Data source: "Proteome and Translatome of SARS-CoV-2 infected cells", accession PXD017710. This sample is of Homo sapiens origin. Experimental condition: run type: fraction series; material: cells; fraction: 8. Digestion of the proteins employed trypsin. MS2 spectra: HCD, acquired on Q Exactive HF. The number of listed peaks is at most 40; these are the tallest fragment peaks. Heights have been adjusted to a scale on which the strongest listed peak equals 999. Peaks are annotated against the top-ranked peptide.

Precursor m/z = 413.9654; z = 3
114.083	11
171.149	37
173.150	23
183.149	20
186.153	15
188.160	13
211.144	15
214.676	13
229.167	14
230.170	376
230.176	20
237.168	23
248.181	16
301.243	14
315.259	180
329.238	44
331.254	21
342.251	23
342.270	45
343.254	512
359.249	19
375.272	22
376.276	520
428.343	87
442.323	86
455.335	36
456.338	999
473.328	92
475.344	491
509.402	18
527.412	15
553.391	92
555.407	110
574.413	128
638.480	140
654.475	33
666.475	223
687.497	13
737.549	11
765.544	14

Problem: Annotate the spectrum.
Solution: 376.28 -> y1, 475.34 -> y2, 574.41 -> y3, 687.50 -> y4, 343.25 -> b1, 456.34 -> b2, 553.39 -> b3, 666.48 -> b4, 765.54 -> b5, 359.25 -> y1-NH3, 315.26 -> a1, 428.34 -> a2, 638.48 -> a4, 737.55 -> a5, 183.15 -> internal IP-CO, 211.14 -> internal IP, 230.17 -> tag ion

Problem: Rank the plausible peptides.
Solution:
1) (+229.16)-IIPLVVK(+229.16) (confidence 95%)

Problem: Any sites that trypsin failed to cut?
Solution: It has none.

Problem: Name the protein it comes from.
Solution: Cullin-associated NEDD8-dissociated protein 1 (CAND1, Q86VP6), residues 256 to 262; the same sequence is also encoded elsewhere (other genes: 2).